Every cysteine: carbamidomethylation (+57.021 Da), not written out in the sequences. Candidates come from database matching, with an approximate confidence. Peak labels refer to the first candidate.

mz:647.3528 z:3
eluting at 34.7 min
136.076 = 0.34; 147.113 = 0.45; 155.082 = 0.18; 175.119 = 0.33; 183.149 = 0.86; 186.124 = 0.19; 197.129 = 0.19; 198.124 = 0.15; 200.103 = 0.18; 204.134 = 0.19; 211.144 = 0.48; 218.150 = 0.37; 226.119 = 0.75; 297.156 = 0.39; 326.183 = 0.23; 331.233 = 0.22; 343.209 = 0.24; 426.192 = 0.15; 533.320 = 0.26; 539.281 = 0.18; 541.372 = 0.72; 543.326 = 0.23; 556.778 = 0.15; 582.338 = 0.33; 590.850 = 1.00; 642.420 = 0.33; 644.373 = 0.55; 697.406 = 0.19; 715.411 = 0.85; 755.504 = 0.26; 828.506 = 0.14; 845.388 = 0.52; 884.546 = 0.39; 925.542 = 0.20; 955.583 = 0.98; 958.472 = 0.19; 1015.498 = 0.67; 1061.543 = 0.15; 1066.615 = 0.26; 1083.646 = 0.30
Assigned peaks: y_1+ +R at 175.12 | y_3+ +PA at 343.21 | y_5+ +SI at 543.33 | y_6+ +T at 644.37 | y_7+ +A at 715.41 | y_9+ +PI at 925.54 | b_8+ at 845.39 | b_9+ +L at 958.47 | b_10+ +G at 1015.50 | b_11++ +P at 556.78 | y_3-NH3+ at 326.18 | y_7-H2O+ at 697.41
Best match: ASGRPNFDLGPIATSIPAR (0.99)
Monoisotopic mass: 1939.0276 Da
Precursor mass error: +4.6 ppm
Species: Echinococcus multilocularis
Observed mass: 1939.037 Da
Residues the ladder does not order: A1-D8, S15-I16, P17-A18

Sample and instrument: The material is from Echinococcus multilocularis. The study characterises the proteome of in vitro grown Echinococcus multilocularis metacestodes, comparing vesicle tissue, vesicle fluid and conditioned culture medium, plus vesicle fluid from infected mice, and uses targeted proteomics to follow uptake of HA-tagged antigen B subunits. The sample: material: metacestode vesicle tissue; method: nanoLC C18, Q Exactive, data-dependent label-free. The peptides come from proteins digested with trypsin. Peptide fragmentation: HCD.